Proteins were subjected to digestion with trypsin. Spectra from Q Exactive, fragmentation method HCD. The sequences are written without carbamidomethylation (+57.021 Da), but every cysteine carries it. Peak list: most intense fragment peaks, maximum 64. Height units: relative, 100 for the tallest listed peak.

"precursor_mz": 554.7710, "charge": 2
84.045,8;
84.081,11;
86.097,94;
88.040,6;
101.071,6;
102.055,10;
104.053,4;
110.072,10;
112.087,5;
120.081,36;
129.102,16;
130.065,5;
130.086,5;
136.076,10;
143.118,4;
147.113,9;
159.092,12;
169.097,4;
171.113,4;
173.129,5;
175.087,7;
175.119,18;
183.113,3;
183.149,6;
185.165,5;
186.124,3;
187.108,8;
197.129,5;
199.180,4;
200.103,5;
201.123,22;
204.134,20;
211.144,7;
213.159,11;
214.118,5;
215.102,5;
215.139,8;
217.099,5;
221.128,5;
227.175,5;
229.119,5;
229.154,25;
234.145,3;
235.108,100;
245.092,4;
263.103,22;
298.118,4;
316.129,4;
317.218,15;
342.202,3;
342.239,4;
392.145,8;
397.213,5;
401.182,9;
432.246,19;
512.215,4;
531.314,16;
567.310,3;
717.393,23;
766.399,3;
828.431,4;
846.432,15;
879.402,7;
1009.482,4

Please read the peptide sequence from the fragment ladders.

The precursor's neutral mass is 1107.527 Da, given m/z 554.7710 and charge 2+.

y-ion ladder, read starting at the C-terminus, from H2O plus a proton (19.018):
y1 147.113: +128.095 = K
y2 204.134: +57.021 = G
y3 317.218: +113.084 = L/I
y4 432.246: +115.028 = D
y5 531.314: +99.068 = V
y6 717.393: +186.079 = W
y7 846.432: +129.039 = E
Remaining mass between the last y ion and MH+: 262.10 = tentatively D + F, order unknown

From the N-terminus, the b series, with one proton (1.007) as its origin:
b2 263.103: +262.096 = tentatively D + F, or M + M, order unknown
b3 392.145: +129.042 = E

These singly charged ions give only part of the sequence: [262.096]EWVDLGK. Each L may be isoleucine.

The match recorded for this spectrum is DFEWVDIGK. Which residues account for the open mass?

DF accounts for the 262.096 gap (calc. 262.095).
Peptide mass: 1107.524 Da (calculated).

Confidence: confident, 99%
Fragment matches:
Imm-E-H2O	84.045
Imm-K-NH3	84.081
Imm-L/I	86.097
a1	88.040
Imm-E	102.055
Imm-F	120.081
y1-H2O	129.102
y1-NH3	130.086
IG-CO internal	143.118
y1	147.113
Imm-W	159.092
IG internal	171.113
y2-H2O	186.124
y2-NH3	187.108
DI-CO internal	201.123
y2	204.134
VD internal	215.102
DI internal	229.119
a2	235.108
b2-H2O	245.092
b2	263.103
EW-H2O internal	298.118
EW internal	316.129
y3	317.218
b3	392.145
WVD internal	401.182
y4	432.246
y5	531.314
y6	717.393
y7-H2O	828.431
y7	846.432